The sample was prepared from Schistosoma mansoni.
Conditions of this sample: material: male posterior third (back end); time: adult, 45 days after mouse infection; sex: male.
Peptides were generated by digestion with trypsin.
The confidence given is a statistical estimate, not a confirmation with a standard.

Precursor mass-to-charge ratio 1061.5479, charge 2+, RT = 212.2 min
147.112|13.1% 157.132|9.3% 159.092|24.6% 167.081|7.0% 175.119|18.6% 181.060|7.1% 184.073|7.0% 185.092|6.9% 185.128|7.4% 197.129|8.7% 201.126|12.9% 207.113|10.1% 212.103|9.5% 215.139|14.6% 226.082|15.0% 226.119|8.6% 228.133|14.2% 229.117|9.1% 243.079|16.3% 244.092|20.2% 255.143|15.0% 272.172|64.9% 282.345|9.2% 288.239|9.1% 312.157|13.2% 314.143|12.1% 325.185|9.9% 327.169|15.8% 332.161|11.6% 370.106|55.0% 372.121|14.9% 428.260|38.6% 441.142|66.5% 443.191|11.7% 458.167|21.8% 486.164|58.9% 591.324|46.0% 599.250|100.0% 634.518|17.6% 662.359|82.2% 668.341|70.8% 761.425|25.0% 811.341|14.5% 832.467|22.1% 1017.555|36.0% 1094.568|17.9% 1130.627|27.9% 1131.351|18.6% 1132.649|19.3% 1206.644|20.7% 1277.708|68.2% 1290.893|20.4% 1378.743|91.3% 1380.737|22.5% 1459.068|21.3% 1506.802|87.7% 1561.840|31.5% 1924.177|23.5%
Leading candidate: QMENIQTFLNAAVAYGVPR
Match confidence: 90%
Could also be: none in contention
PTMs: none
Formula: C94H148N26O28S
Precursor error: +6.4 ppm
Bonds covered: 12 of 18
Measured neutral mass: 2121.081 Da
Identified fragments: 175.119 [y1], 197.129 [int. VP], 226.082 [int. EN-H2O], 228.133 [int. NI], 243.079 [b2-NH3], 244.092 [int. EN], 255.143 [y2-NH3], 272.172 [y2], 372.121 [b3-NH3], 428.260 [y4], 486.164 [b4-NH3], 591.324 [y5], 599.250 [b5-NH3], 662.359 [y6], 761.425 [y7], 832.467 [y8], 1017.555 [y10], 1130.627 [y11], 1277.708 [y12], 1378.743 [y13], 1506.802 [y14]